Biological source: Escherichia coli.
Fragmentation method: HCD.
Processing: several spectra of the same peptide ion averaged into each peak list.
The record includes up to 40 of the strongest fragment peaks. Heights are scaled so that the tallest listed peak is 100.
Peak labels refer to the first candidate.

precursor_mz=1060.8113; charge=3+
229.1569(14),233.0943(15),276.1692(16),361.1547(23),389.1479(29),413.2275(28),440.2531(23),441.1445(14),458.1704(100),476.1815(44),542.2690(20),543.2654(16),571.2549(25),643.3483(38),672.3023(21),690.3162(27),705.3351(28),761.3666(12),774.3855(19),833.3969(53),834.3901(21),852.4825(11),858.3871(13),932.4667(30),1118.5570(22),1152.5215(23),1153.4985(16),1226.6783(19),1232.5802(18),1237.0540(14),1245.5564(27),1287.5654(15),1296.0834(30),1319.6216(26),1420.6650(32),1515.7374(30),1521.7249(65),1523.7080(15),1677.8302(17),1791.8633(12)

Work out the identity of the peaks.
276.17 -> y2; 361.15 -> a3; 389.15 -> b3; 413.23 -> y3; 542.27 -> y4; 705.34 -> y5; 761.37 -> y12^2; 833.40 -> y6; 834.39 -> y6 M+1; 932.47 -> y7; 1118.56 -> y8; 1152.52 -> y20-17^2; 1232.58 -> y9; 1245.56 -> y21-17^2; 1296.08 -> y22-17^2; 1319.62 -> y10; 1420.67 -> y11; 1521.72 -> y12; 1677.83 -> y14; 1791.86 -> y15

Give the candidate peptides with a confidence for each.
Q[Gln->pyro-Glu]NYALTWNGGWDNGVTTSNWVQYEHTR - 0.99

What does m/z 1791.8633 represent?
The signal at m/z 1791.8633 is annotated y15: the last 15 residues (NGVTTSNWVQYEHTR), charge 1+.